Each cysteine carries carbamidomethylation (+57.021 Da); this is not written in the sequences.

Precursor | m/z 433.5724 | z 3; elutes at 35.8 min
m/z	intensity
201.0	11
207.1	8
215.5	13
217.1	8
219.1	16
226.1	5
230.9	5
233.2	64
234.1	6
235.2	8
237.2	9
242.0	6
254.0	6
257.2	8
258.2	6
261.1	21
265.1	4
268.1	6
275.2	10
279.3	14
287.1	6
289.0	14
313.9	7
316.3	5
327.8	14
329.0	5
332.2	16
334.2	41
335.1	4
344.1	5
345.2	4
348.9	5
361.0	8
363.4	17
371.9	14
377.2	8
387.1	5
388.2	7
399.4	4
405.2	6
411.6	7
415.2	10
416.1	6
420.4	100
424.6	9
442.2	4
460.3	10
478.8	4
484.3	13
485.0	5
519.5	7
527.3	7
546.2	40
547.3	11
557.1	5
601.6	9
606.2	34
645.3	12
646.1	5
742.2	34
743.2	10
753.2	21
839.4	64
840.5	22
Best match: PYAKPPVGQWR, 0.99
Mods: none
Calculated mass: 1297.6931 Da
Error: +1.7 ppm
Backbone bonds with an ion: 7 of 10
Source protein: Para-nitrobenzyl esterase (pnbA, P37967)
Position in protein: 28-38
Protein's organism: Bacillus subtilis
Precursor neutral mass: 1297.695 Da
Order not fixed by the main ion series: G8-R11
Peaks accounted for: 546.2 (y4), 645.3 (y5), 742.2 (y6), 371.9 (y6++), 839.4 (y7), 420.4 (y7++), 484.3 (y8++), 601.6 (y10++), 261.1 (b2), 332.2 (b3), 460.3 (b4), 557.1 (b5), 279.3 (b5++), 327.8 (b6++), 753.2 (b7), 377.2 (b7++), 344.1 (y2-NH3), 442.2 (b4-H2O), 233.2 (a2), 547.3 (y4 iso1), 646.1 (y5 iso1), 743.2 (y6 iso1), 840.5 (y7 iso1)

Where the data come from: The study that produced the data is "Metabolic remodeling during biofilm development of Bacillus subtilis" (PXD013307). The biological material was derived from Bacillus subtilis subsp. subtilis NCIB 3610 = ATCC 6051 = DSM 10. Sample details: strain: NCIB 3610; material: pellicle biofilm cells; time: 28 h. The sample was digested using trypsin. Which fragmentation method? HCD. Fragments were measured at unit resolution, so match them within 0.5 m/z.